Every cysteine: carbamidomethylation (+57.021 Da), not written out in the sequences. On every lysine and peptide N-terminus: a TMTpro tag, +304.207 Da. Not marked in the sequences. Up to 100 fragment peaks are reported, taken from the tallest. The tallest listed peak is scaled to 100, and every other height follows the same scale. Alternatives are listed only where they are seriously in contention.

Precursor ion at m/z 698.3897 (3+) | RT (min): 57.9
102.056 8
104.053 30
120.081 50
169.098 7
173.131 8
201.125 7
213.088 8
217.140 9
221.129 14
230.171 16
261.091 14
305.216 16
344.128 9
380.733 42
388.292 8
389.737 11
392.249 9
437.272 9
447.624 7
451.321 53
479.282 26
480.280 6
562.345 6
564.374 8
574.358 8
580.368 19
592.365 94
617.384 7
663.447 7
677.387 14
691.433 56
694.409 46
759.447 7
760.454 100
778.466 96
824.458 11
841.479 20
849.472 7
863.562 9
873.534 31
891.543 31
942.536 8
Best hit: SSLVSLMETFNEK
Reliability: almost certain
Other contenders: n/a
Formula: C80[13C]14H155N17[15N]4O29S; Calculated mass: 2092.1371 Da; Mass error: +4.8 ppm; Explained intensity: 81%; Protein match: Cholesterol 24-hydroxylase (Cyp46a1, Q9WVK8); Protein's organism: Mus musculus
Explained peaks: 102.06 E immonium, 104.05 M immonium, 120.08 F immonium, 173.13 internal-SL-CO, 201.13 internal-SL, 261.09 internal-ME, 305.22 intact tag, 392.25 b1, 451.32 y1, 479.28 b2, 564.37 a3, 574.36 b3-H2O, 580.37 y2, 592.37 b3, 677.39 y3-NH3, 691.43 b4, 694.41 y3, 760.45 b5-H2O, 778.47 b5, 824.46 y4-NH3, 841.48 y4, 863.56 a6, 873.53 b6-H2O, 891.54 b6, 942.54 y5

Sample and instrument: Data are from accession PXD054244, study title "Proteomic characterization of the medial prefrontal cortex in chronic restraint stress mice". In terms of species, the sample is from Mus musculus. Conditions of this sample: material: medial prefrontal cortex. Protease for the digest: trypsin. These spectra were measured on Orbitrap Fusion Lumos.